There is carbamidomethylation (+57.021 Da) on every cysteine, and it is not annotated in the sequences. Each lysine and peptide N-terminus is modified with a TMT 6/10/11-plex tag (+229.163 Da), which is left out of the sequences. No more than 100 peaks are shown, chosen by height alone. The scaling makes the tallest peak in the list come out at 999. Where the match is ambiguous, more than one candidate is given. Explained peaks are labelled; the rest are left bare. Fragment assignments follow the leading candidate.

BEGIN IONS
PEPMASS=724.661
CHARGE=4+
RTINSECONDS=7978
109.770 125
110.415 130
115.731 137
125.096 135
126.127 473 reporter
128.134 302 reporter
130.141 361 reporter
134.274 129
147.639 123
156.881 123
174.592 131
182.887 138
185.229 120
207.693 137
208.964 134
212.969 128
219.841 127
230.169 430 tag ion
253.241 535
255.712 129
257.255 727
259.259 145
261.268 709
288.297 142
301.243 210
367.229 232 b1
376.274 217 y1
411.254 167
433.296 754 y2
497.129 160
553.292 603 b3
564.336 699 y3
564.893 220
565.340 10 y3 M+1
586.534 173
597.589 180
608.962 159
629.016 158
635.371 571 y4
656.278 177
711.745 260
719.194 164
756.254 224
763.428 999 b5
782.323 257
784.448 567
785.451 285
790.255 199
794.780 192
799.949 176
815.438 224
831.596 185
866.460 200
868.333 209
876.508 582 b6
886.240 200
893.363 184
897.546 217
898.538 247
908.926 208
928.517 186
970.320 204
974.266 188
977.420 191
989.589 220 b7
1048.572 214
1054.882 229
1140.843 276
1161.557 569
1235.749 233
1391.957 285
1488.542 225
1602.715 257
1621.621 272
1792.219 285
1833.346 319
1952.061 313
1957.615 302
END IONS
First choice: HGEPILILNKDDVETQAMGK (0.99)
PTMs: only the fixed ones | Matched intensity: 31% | Cleavages seen: 9 of 19 | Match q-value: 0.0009 | Source protein: glutamine--fructose-6-phosphate transaminase (isomerizing) (MGAL_10B021185, A0A8B6EZL0) | Observed mass: 2894.615 Da

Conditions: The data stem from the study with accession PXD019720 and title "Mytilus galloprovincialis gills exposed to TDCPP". The material is from Mytilus galloprovincialis. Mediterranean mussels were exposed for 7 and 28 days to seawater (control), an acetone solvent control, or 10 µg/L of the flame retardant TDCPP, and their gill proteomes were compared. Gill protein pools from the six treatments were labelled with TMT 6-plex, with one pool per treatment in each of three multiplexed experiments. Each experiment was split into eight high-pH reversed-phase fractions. Sample conditions: run type: fraction series; material: gills; mixed conditions: control, solvent control (acetone) and TDCPP 10 µg/L at 7 and 28 days; extract: high pH reversed-phase peptide fraction; fraction: fraction 5. The enzyme used for digestion was trypsin. Acquisition instrument: LTQ Orbitrap Elite.